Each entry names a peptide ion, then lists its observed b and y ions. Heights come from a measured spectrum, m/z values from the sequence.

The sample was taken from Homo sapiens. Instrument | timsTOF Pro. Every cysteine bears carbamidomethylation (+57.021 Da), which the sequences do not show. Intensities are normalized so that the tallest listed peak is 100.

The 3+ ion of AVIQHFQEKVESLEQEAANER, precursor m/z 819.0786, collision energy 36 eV
409.194 25 y7++
412.255 27 b4+
418.204 32 y3+
489.242 14 y4+
541.293 30 b9++
549.314 24 b5+
560.279 16 y5+
590.827 53 b10++
655.349 40 b11++
689.321 28 y6+
696.383 29 b6+
755.407 17 b13++
817.380 34 y7+
819.928 27 b14++
824.441 27 b7+
880.427 44 y15++
883.957 7 b15++
946.422 29 y8+
948.479 40 b16++
953.484 100 b8+
953.961 20 y16++
983.997 25 b17++
1019.516 42 b18++
1022.490 30 y17++
1059.506 23 y9+
1081.579 13 b9+
1086.519 27 y18++
1141.058 35 b20++
1146.539 20 y10+
1180.647 28 b10+
1275.581 6 y11+
1374.650 14 y12+
1502.745 15 y13+

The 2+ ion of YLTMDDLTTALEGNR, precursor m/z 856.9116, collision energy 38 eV
277.155 88 b2+
289.162 41 y2+
346.183 31 y3+
378.202 49 b3+
475.226 56 y4+
509.243 47 b4+
588.310 64 y5+
624.270 29 b5+
659.347 40 y6+
739.297 40 b6+
760.395 68 y7+
852.381 20 b7+
861.442 100 y8+
953.428 71 b8+
974.527 46 y9+
1089.553 53 y10+
1204.580 49 y11+
1238.597 26 b11+
1335.621 46 y12+
1436.669 41 y13+

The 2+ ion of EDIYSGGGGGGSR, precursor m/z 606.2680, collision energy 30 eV
358.161 13 b3+
433.215 59 y5+
547.258 53 y7+
604.280 100 y8+
691.312 86 y9+
854.375 65 y10+

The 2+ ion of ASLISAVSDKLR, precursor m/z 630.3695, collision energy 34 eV
272.160 100 b3+
288.203 7 y2+
385.245 16 b4+
416.298 47 y3+
472.277 54 b5+
531.325 43 y4+
543.314 18 b6+
618.357 88 y5+
642.382 30 b7+
717.425 57 y6+
788.462 46 y7+
875.495 88 y8+
988.579 44 y9+
1101.663 7 y10+

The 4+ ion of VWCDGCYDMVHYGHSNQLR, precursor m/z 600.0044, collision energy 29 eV
286.155 27 b2+
377.701 53 y6++
487.744 65 y8++
556.273 92 y9++
605.807 10 y10++
617.337 100 y5+
671.328 92 y11++
728.841 60 y12++
754.395 23 y6+
778.265 67 b6+
810.373 70 y13++
811.417 12 y7+
918.899 82 y15++
974.480 22 y8+
976.412 62 y16++
1111.539 53 y9+

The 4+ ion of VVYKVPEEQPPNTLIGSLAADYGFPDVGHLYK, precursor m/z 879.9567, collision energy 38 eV
423.260 31 y3+
464.748 75 y8++
490.302 43 b4+
566.793 88 y10++
585.314 78 b10++
589.371 53 b5+
617.341 40 y5+
648.325 34 y11++
776.875 100 y14++
797.927 34 b14++
815.466 54 b7+
831.436 82 y7+
854.469 84 b15++
876.933 32 y16++
928.489 13 y8+
944.509 65 b8+
1018.528 29 y19++
1072.567 79 b9+
1075.557 26 y9+
1132.579 57 y10+
1174.600 40 y22++
1223.126 63 y23++
1266.673 54 b11+
1410.669 76 y12+

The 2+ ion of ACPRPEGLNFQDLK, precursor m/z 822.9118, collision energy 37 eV
260.197 48 y2+
375.224 100 y3+
485.229 31 b4+
503.282 34 y4+
650.351 13 y5+
711.324 50 b6+
764.394 31 y6+
881.430 33 b8+
934.499 7 y8+
995.473 25 b9+
1142.541 15 b10+
1160.595 27 y10+
1385.627 7 b12+
1498.711 25 b13+

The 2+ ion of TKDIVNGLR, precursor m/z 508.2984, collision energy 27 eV
230.150 7 b2+
345.177 17 b3+
345.224 43 y3+
458.261 63 b4+
459.267 16 y4+
557.329 45 b5+
558.336 71 y5+
671.420 61 y6+
786.447 100 y7+
841.478 33 b8+

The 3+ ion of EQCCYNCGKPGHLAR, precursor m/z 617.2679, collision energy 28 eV
248.653 27 y4++
258.108 17 b2+
277.164 23 y5++
325.690 26 y6++
359.240 23 y3+
389.738 11 y7++
418.139 7 b3+
418.248 16 y8++
496.299 24 y4+
498.264 28 y9++
553.320 28 y5+
555.285 82 y10++
578.170 16 b4+
636.817 47 y11++
650.373 100 y6+
716.832 40 y12++
741.233 12 b5+
778.468 17 y7+
796.848 43 y13++
835.490 15 y8+
995.520 9 y9+
1109.563 17 y10+
1200.423 10 b9+
1272.627 9 y11+